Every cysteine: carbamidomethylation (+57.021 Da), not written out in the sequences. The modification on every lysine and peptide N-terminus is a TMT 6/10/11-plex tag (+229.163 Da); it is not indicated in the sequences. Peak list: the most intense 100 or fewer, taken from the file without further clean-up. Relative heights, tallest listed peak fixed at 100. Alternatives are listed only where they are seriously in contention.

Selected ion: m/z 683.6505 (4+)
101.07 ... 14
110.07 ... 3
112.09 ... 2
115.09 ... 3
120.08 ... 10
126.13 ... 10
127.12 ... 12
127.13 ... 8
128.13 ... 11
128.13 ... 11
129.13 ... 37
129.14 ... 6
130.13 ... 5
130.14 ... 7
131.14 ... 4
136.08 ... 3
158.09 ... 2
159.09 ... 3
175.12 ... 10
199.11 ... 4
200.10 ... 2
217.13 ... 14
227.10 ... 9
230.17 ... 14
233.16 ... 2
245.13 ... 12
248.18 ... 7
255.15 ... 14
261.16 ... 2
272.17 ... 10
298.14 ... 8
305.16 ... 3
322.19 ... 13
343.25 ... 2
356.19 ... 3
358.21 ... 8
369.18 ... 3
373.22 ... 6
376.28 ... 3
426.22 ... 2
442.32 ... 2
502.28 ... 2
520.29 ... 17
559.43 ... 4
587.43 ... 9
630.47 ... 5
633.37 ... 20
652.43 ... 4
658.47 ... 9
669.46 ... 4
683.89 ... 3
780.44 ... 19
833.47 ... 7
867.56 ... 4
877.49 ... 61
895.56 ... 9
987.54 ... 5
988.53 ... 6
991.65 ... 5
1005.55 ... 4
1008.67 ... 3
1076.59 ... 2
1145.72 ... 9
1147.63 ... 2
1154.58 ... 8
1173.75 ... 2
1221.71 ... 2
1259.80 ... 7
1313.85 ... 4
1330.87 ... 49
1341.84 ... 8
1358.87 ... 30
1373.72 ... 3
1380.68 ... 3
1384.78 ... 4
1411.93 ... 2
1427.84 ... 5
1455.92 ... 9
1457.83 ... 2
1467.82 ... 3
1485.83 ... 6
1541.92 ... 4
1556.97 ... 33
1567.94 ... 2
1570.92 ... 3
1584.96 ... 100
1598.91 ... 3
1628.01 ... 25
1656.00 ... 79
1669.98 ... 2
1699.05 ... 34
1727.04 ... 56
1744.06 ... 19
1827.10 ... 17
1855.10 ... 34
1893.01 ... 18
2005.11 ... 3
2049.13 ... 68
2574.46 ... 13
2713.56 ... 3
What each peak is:
175.12: y1 +R
272.17: y2 +P
373.22: y3 +T
520.29: y4 +F
633.37: y5 +L
780.44: y6 +F
877.49: y7 +P
1005.55: y8 +Q
1076.59: y9 +A
1147.63: y10 +A
1373.72: y12 +PE
587.43: b1 +K
658.47: b2 +A
1008.67: b5 +PPR
1259.80: b8 +PGP
1358.87: b9 +V
1455.92: b10 +P
1584.96: b11 +E
1656.00: b12 +A
1727.04: b13 +A
1855.10: b14 +Q
158.09: y1-17
255.15: y2-17
356.19: y3-17
502.28: y4-18
987.54: y8-18
988.53: y8-17
991.65: b5-17
1145.72: b7-17
1341.84: b9-17
1567.94: b11-17
1221.71: b19-18^2
559.43: a1
630.47: a2
1330.87: a9
1556.97: a11
1628.01: a12
1699.05: a13
1827.10: a14
199.11: internal TP
200.10: internal AQ
217.13: internal PF-28
227.10: internal PE
233.16: internal FL-28
245.13: internal PF
261.16: internal FL
298.14: internal PEA
358.21: internal PFL
369.18: internal PEAA
101.07: Q immonium
112.09: R-17 immonium
120.08: F immonium
230.17: whole tag
126.13: tag reporter
127.12: tag reporter
127.13: tag reporter
128.13: tag reporter
128.13: tag reporter
129.13: tag reporter
129.14: tag reporter
130.13: tag reporter
130.14: tag reporter
131.14: tag reporter
Sequence: KAPPRPGPVPEAAQPFLFTPR (0.99)
Formula: C123[13C]8H205N31[15N]2O30; Theoretical neutral mass: 2730.5739 Da; Backbone bonds with an ion: 16 of 20; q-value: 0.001; Source protein: Myosin-14 (MYH14, Q7Z406); Protein's organism: Homo sapiens

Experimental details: Organism of origin: Homo sapiens. Sample details: material: esophageal biopsy; multiplexed: Barrett's esophagus, paired adjacent normal and non-Barrett's control biopsies. Peptides were generated by digestion with trypsin. What were the spectra measured on? Q Exactive HF-X. Processing: isotope clusters collapsed and converted to charge 1; other peaks left as measured.